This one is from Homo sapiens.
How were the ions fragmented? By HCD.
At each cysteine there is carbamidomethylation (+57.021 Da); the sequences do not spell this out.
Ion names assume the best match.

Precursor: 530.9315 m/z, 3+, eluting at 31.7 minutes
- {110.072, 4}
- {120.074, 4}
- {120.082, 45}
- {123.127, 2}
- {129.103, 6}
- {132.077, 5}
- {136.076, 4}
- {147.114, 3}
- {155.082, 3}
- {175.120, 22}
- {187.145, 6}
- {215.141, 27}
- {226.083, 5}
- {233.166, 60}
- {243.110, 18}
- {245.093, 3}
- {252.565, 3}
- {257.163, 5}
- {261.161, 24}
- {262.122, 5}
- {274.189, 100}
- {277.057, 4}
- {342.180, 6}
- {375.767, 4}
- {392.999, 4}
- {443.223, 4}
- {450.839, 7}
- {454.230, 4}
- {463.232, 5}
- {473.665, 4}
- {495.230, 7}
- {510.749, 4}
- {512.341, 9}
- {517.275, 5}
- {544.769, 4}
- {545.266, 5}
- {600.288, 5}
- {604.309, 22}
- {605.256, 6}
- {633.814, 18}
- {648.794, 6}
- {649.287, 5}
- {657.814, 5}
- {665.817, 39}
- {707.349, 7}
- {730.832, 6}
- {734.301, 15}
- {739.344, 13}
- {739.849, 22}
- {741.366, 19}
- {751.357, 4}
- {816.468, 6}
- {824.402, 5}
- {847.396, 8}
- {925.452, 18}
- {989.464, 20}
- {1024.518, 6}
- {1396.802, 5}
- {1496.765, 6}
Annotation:
immonium H	110.072
immonium F	120.082
y1	175.120
a2	233.166
NQ internal	243.110
y2-NH3	257.163
b2	261.161
FN internal	262.122
y2	274.189
NQV internal	342.180
y8-CH4SO++	463.232
y8++	495.230
y4	517.275
y9++	544.769
y9++ iso1	545.266
y10-NH3++	600.288
y5	604.309
y11-CH4SO++	633.814
y11++	665.817
y12-CH4SO++	707.349
y12-NH3++	730.832
y12++	739.344
y12++ iso1	739.849
y6	741.366
y7-CH4SO	824.402
y8-CH4SO	925.452
y8	989.464
y9-CH4SO	1024.518
Assignment: IFNQVTM[Oxidation]HSQDVR (near certain, 99%)
Mods: oxidation on M7; Formula: C67H107N21O22S; Precursor error: +6.7 ppm; Explained intensity: 74%; Bond coverage: 9 of 12; Protein: General transcription factor 3C polypeptide 3 (GTF3C3, Q9Y5Q9); Residues: 705-717; Organism: Homo sapiens